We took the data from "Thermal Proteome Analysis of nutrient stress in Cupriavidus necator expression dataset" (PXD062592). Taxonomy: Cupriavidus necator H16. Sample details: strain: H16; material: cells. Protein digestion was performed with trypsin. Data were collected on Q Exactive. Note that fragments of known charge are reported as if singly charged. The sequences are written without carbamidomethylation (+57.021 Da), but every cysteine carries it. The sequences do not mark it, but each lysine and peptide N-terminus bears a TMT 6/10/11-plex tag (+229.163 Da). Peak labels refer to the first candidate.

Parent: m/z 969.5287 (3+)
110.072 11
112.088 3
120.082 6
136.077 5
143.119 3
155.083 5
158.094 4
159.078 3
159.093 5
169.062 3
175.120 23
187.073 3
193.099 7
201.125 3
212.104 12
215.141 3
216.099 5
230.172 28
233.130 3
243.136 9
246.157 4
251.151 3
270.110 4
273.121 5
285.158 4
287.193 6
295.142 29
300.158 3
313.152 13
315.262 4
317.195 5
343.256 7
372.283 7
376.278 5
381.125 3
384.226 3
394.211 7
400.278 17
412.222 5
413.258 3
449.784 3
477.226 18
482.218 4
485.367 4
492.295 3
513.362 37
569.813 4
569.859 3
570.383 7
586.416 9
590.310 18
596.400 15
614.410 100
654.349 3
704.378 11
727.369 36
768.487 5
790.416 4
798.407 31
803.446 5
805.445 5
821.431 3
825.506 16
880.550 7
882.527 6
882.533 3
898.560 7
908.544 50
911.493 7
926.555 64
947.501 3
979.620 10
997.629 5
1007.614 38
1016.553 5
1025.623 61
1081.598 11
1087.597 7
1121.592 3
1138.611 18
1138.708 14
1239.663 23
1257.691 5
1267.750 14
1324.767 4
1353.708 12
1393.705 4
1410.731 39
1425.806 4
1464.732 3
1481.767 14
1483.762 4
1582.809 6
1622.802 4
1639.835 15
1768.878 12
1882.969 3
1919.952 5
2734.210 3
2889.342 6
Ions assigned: 175.120 (y1 +R), 246.157 (y2 +A), 317.195 (y3 +A), 477.226 (y4 +C), 590.310 (y5 +L), 727.369 (y6 +H), 798.407 (y7 +A), 911.493 (y8 +L), 1081.598 (y10 +IG), 1138.611 (y11 +G), 569.813 (y11++), 1239.663 (y12 +T), 1353.708 (y13 +N), 1410.731 (y14 +G), 1481.767 (y15 +A), 1582.809 (y16 +T), 1639.835 (y17 +G), 1768.878 (y18 +E), 287.193 (b1 +G), 400.278 (b2 +L), 513.362 (b3 +L), 614.410 (b4 +T), 768.487 (b6 +PG), 825.506 (b7 +G), 926.555 (b8 +T), 1025.623 (b9 +V), 1138.708 (b10 +I), 1267.750 (b11 +E), 1324.767 (b12 +G), 158.094 (y1-NH3), 1121.592 (y11-NH3), 1393.705 (y14-NH3), 1464.732 (y15-NH3), 1622.802 (y17-NH3), 596.400 (b4-H2O), 908.544 (b8-H2O), 1007.614 (b9-H2O), 372.283 (a2), 485.367 (a3), 586.416 (a4), 898.560 (a8), 997.629 (a9), 155.083 (int(PG)), 159.078 (int(GT)), 169.062 (int(EG-H2O)), 187.073 (int(EG)), 201.125 (int(TV)), 212.104 (int(PGG)), 215.141 (int(LT)), 216.099 (int(NT)), 243.136 (int(IE)), 251.151 (int(HL)), 273.121 (int(GNT)), 300.158 (int(IEG)), 313.152 (int(TPGG)), 412.222 (int(PGGTV)), 482.218 (int(AHLC)), 110.072 (imm. H), 112.088 (imm. R-NH3), 230.172 (cleaved tag)
Proposed sequence: GLLTPGGTVIEGTAGNTGIGLAHLCAAR
Posterior probability: 99%
Elemental formula: C122[13C]4H213N36[15N]O39S | Monoisotopic mass: 2905.5647 Da | Precursor error: -0.1 ppm | Explained intensity: 81% | Bonds covered: 25 of 27 | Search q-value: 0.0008 | Protein: Cysteine synthase (cysK2, Q0KAG7) | Species: Cupriavidus necator